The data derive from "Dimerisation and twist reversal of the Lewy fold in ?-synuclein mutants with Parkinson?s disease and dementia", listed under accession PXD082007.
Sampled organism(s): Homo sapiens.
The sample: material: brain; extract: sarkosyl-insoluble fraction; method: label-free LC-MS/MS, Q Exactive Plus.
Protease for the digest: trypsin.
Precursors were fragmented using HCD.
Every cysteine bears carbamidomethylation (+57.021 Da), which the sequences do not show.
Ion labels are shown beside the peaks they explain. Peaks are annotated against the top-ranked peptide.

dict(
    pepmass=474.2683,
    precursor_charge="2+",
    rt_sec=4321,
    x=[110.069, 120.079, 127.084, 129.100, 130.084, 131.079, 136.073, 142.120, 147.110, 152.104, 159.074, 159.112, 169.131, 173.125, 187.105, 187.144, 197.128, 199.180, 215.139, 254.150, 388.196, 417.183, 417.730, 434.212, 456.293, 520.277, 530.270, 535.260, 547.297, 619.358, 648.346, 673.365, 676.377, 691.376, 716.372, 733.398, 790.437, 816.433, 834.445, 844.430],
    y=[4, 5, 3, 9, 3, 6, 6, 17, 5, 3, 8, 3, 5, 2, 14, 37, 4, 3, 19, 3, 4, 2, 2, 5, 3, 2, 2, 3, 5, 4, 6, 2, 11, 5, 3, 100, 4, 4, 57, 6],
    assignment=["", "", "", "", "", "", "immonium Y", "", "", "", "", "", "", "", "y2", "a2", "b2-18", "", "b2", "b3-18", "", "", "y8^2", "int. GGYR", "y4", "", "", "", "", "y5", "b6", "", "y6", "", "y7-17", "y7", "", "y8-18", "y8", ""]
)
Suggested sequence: ITGGYRLPA
Reliability: 99%
Precursor error: -1.7 ppm | Bonds covered: 7 of 8 | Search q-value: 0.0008 | Protein: ADP-ribose glycohydrolase MACROD1 (MACROD1, Q9BQ69) | Location: 212-220 | Measured neutral mass: 946.522 Da | Cleavage: one end was not made by the enzyme | Order not fixed by the main ion series: P8-A9